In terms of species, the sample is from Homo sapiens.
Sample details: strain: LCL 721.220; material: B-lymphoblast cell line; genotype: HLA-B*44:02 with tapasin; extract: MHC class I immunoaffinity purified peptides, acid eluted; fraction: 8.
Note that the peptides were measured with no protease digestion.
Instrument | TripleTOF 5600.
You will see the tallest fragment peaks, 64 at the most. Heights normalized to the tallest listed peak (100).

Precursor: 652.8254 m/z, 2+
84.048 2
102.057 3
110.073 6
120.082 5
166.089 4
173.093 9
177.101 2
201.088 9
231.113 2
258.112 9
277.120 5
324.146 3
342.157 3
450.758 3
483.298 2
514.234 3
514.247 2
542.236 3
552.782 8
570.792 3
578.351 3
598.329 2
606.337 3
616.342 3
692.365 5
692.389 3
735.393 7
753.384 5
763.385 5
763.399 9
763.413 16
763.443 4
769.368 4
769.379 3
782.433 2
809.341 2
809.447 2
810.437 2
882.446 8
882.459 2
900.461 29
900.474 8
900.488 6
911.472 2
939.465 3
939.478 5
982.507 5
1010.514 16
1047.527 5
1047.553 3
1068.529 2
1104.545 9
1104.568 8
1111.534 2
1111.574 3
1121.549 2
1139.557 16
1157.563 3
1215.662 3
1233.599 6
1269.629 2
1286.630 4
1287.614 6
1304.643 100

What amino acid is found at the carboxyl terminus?
The residue is phenylalanine (F).

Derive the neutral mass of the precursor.
It comes to 1303.636 Da, via (m/z − 1.00728) × 2.

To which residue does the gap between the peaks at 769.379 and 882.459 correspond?
Here the gap is 113.080, a match for leucine or isoleucine (L/I) with its residue mass of 113.084.

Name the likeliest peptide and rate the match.
AEGFHARLQEF
Reliability: very strong

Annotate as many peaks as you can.
* 1304.64 = precursor
* 1139.56 = b10
* 763.41 = y6
* 1010.51 = b9
* 173.09 = a2
* 258.11 = b3
* 201.09 = b2
* 1104.57 = y9
* 900.47 = y7
* 552.78 = y9++
* 110.07 = imm(H)
* 1233.60 = y10
* 692.37 = y5
* 120.08 = imm(F)
* 277.12 = y2-H2O
* 1047.53 = y8
* 166.09 = y1
* 542.24 = b5
* 342.16 = internal-GFH
* 769.38 = b7
* 882.46 = b8
* 1121.55 = b10-H2O

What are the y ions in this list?
y1, y5, y6, y7, y8, y9 and y10.